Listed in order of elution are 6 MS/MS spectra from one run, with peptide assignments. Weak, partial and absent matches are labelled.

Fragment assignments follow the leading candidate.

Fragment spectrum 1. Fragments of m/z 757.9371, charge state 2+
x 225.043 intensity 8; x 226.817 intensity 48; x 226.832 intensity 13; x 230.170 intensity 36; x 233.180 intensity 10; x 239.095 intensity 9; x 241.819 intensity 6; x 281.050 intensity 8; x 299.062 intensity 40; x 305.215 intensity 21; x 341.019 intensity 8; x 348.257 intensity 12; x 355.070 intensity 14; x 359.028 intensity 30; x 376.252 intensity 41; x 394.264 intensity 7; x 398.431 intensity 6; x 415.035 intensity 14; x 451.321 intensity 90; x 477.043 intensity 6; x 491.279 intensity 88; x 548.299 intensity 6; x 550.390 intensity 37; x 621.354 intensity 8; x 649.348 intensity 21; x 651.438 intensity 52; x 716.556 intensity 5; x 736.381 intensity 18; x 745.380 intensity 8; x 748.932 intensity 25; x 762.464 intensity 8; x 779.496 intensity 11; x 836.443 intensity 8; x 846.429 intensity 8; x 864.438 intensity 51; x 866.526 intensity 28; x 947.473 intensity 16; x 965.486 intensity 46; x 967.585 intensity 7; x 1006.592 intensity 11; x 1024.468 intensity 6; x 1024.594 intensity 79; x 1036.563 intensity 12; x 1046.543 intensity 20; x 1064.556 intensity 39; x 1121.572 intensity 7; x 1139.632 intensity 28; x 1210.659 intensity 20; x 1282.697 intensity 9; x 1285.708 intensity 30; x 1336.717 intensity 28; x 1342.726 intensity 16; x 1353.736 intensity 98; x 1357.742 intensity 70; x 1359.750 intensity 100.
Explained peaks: [(451.321, "y1 +K(tmtpro)"), (550.390, "y2 +V"), (651.438, "y3 +T"), (779.496, "y4 +Q"), (866.526, "y5 +S"), (967.585, "y6 +T"), (1024.594, "y7 +G"), (1139.632, "y8 +N(deam)"), (376.252, "b1 +(tmtpro)-A"), (491.279, "b2 +N(deam)"), (548.299, "b3 +G"), (649.348, "b4 +T"), (736.381, "b5 +S"), (864.438, "b6 +Q"), (965.486, "b7 +T"), (1064.556, "b8 +V"), (762.464, "y4-NH3"), (1006.592, "y7-H2O"), (846.429, "b6-H2O"), (947.473, "b7-H2O"), (1046.543, "b8-H2O"), (348.257, "a1"), (621.354, "a4"), (836.443, "a6"), (1036.563, "a8"), (748.932, "precursor-H2O²⁺"), (305.215, "cleaved tag")]
Rank 1: (tmtpro)-AN(deam)GTSQTVK(tmtpro)
Match probability: 0.99
Modified residues: a TMTpro tag on the N-terminus, deamidation on N2 and a TMTpro tag on K9
Order not shown by the fragments: none

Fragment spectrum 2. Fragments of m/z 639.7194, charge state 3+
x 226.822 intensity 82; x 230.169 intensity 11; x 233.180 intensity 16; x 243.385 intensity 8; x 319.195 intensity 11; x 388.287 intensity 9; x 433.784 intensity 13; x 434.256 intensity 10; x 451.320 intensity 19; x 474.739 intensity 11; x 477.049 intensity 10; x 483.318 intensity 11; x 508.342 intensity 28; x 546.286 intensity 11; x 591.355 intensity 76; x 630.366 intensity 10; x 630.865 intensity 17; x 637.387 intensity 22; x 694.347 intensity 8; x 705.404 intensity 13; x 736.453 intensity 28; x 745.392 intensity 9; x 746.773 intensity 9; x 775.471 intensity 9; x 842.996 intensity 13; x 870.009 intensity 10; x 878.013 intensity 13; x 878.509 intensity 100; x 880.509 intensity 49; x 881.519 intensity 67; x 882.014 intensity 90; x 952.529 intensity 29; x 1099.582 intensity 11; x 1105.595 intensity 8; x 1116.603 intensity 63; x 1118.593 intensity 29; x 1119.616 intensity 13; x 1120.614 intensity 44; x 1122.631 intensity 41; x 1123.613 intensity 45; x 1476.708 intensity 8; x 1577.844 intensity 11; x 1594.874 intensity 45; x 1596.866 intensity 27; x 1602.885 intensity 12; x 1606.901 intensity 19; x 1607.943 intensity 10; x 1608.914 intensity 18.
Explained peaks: [(451.320, "y1 +K(tmtpro)"), (508.342, "y2 +G"), (637.387, "y3 +E"), (319.195, "y3²⁺"), (736.453, "y4 +V"), (952.529, "y6 +TD"), (434.256, "b1 +(tmtpro)-Q(deam)"), (433.784, "b2²⁺ +K(tmtpro)"), (483.318, "b3²⁺ +V"), (591.355, "b5²⁺ +TD"), (705.404, "b7²⁺ +VE")]
Rank 1: (tmtpro)-Q(deam)K(tmtpro)VTDVEGK(tmtpro)
Match probability: 0.99
Modified residues: a TMTpro tag on the N-terminus, deamidation on Q1, a TMTpro tag on K2 and a TMTpro tag on K9
Order not shown by the fragments: T4-D5

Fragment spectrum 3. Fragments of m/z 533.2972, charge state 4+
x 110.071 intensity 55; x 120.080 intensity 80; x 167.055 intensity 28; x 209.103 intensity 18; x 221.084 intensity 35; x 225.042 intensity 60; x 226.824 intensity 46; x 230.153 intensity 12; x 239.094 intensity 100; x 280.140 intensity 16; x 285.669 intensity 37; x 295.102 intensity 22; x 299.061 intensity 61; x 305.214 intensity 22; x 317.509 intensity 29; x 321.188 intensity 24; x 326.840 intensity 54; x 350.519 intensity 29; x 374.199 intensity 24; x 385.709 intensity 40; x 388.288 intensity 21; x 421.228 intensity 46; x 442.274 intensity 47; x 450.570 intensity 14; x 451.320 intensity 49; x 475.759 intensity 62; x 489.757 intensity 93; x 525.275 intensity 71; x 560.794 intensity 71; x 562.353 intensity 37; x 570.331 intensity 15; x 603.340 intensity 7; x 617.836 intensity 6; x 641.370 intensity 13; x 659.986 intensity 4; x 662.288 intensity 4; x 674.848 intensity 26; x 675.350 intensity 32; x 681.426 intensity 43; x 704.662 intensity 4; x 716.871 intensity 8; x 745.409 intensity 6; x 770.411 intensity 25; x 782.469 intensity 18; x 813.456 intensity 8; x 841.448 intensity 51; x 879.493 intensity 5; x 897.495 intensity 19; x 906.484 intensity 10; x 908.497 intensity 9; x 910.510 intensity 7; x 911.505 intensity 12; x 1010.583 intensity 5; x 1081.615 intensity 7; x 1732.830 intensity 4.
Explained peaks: [(451.320, "y1 +K(tmtpro)"), (681.426, "y3 +FT(-h2o)"), (782.469, "y4 +T"), (897.495, "y5 +D"), (1010.583, "y6 +I"), (1081.615, "y7 +A"), (442.274, "b1 +(tmtpro)-H"), (570.331, "b2 +Q"), (285.669, "b2²⁺"), (641.370, "b3 +A"), (321.188, "b3²⁺"), (770.411, "b4 +E"), (385.709, "b4²⁺"), (841.448, "b5 +A"), (421.228, "b5²⁺"), (489.757, "b6²⁺ +H"), (326.840, "b6³⁺"), (525.275, "b7²⁺ +A"), (350.519, "b7³⁺"), (560.794, "b8²⁺ +A"), (374.199, "b8³⁺"), (674.848, "b10²⁺ +ID"), (879.493, "y5-H2O"), (813.456, "a5"), (209.103, "internal-AH"), (280.140, "internal-AHA"), (110.071, "imm H"), (120.080, "imm F"), (305.214, "cleaved tag"), (675.350, "b10²⁺+i")]
Rank 1: (tmtpro)-HQAEAHAAIDTFT(-h2o)K(tmtpro)
Match probability: 0.85
Modified residues: a TMTpro tag on the N-terminus, dehydration on T13 and a TMTpro tag on K14
Order not shown by the fragments: F12-T13

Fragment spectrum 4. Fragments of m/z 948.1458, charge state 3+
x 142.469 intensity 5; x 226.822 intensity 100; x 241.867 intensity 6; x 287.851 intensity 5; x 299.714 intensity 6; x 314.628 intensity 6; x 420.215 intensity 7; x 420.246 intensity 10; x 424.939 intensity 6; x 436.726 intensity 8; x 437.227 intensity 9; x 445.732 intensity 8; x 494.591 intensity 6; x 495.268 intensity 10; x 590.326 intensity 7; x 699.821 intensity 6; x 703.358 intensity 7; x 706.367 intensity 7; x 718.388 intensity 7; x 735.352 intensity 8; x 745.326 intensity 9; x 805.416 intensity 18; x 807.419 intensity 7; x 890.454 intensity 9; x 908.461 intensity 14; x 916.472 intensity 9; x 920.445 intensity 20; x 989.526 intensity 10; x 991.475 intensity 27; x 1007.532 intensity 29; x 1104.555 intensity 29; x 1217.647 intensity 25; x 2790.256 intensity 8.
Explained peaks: [(420.215, "y4"), (590.326, "y6 +AV"), (718.388, "y8 +GA"), (805.416, "y9 +S"), (920.445, "y10 +D"), (991.475, "y11 +A"), (1104.555, "y12 +L"), (1217.647, "y13 +L"), (420.246, "b1 +(tmtpro)-N(deam)"), (706.367, "b5"), (807.419, "b6 +T"), (908.461, "b7 +T"), (1007.532, "b8 +V"), (890.454, "b7-H2O"), (989.526, "b8-H2O")]
Rank 1: (tmtpro)-N(deam)GGTATTVSM(ox)GNGGVLLADSGAAVSGTR
Match probability: 0.90
Modified residues: a TMTpro tag on the N-terminus, deamidation on N1 and oxidation on M10
Order not shown by the fragments: G2-A5, S9-V15, G21-A22, A23-V24, S25-R28

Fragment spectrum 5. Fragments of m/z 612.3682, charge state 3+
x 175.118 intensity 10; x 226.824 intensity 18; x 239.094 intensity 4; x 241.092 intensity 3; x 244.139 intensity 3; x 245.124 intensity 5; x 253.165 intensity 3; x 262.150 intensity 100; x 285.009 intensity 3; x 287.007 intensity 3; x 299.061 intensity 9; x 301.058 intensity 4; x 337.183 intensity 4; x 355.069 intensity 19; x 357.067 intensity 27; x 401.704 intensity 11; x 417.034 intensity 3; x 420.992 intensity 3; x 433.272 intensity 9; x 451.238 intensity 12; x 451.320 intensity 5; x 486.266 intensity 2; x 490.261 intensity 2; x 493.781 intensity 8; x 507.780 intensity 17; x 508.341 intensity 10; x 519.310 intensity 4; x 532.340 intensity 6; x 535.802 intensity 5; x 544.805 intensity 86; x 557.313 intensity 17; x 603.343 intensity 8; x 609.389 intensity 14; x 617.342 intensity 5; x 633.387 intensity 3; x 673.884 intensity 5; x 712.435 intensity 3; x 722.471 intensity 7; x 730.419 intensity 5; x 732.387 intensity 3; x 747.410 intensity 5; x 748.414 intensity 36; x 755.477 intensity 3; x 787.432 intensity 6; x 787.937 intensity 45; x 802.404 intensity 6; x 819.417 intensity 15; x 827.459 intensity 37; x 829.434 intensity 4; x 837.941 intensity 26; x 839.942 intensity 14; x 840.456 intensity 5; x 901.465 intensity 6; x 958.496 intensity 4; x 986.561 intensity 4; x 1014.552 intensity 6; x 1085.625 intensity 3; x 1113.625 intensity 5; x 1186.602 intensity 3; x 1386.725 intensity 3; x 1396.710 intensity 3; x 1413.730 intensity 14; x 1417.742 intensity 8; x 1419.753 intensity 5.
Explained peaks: [(451.320, "y1 +K(tmtpro)"), (508.341, "y2 +G"), (609.389, "y3 +T"), (722.471, "y4 +L"), (337.183, "b3²⁺ +(tmtpro)-RD(-h2o)D"), (802.404, "b4 +E"), (401.704, "b4²⁺"), (901.465, "b5 +V"), (451.238, "b5²⁺"), (1014.552, "b6 +I"), (507.780, "b6²⁺"), (1113.625, "b7 +V"), (557.313, "b7²⁺"), (986.561, "a6"), (1085.625, "a7")]
Rank 1: (tmtpro)-RD(-h2o)DEVIVLTGK(tmtpro)
Match probability: 0.45
Could also be: (tmtpro)-RDD(-h2o)EVIVLTGK(tmtpro) (prob. 0.45)
Localization is not certain.

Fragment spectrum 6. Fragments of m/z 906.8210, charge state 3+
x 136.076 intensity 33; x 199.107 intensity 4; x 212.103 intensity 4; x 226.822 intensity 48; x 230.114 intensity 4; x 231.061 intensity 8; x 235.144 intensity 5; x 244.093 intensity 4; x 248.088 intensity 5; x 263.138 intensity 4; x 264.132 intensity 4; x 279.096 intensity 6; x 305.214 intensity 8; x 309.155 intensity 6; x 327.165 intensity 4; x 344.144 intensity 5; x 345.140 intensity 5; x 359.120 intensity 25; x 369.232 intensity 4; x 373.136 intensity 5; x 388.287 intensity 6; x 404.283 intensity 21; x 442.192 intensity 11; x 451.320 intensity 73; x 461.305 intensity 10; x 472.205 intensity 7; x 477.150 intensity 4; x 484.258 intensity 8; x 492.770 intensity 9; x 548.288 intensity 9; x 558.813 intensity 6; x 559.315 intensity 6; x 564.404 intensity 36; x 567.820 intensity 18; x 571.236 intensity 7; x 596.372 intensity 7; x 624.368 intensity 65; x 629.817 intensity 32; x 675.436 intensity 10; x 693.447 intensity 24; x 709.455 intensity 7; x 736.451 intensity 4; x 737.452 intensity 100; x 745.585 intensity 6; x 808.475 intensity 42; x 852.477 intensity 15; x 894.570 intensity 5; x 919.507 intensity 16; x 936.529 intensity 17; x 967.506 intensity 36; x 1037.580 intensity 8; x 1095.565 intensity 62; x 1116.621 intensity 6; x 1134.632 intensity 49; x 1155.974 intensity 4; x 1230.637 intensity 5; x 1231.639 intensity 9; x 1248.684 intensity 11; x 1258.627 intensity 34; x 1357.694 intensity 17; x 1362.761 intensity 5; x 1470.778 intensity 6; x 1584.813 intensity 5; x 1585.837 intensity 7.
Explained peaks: [(451.320, "y1 +K(tmtpro)"), (564.404, "y2 +L"), (693.447, "y3 +E"), (808.475, "y4 +D"), (936.529, "y5 +Q"), (1037.580, "y6 +T"), (1134.632, "y7 +P"), (567.820, "y7²⁺"), (1248.684, "y8 +N"), (404.283, "b1 +(tmtpro)-V"), (461.305, "b2 +G"), (624.368, "b3 +Y"), (737.452, "b4 +I"), (852.477, "b5 +N(deam)"), (967.506, "b6 +D"), (1095.565, "b7 +Q"), (1258.627, "b8 +Y"), (1357.694, "b9 +V"), (1470.778, "b10 +L"), (1584.813, "b11 +N"), (675.436, "y3-H2O"), (919.507, "y5-NH3"), (1116.621, "y7-H2O"), (558.813, "y7-H2O²⁺"), (1231.639, "y8-NH3"), (596.372, "a3"), (709.455, "a4"), (1230.637, "a8"), (199.107, "internal-PT"), (212.103, "internal-NP"), (230.114, "internal-TQ"), (231.061, "internal-N(deam)D"), (235.144, "internal-YV-CO"), (244.093, "internal-DQ"), (263.138, "internal-YV"), (309.155, "internal-PTQ-H2O"), (327.165, "internal-PTQ"), (344.144, "internal-IN(deam)D"), (345.140, "internal-TQD"), (359.120, "internal-N(deam)DQ"), (373.136, "internal-QDE"), (442.192, "internal-PTQD"), (472.205, "internal-IN(deam)DQ"), (571.236, "internal-PTQDE"), (136.076, "imm Y"), (305.214, "cleaved tag"), (559.315, "y7-H2O²⁺+i")]
Rank 1: (tmtpro)-VGYIN(deam)DQYVLNPTQDELK(tmtpro)
Match probability: 0.99
Modified residues: a TMTpro tag on the N-terminus, deamidation on N5 and a TMTpro tag on K18
Order not shown by the fragments: none

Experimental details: Proteolysis: trypsin. The experiment used Orbitrap Fusion Lumos as its mass spectrometer.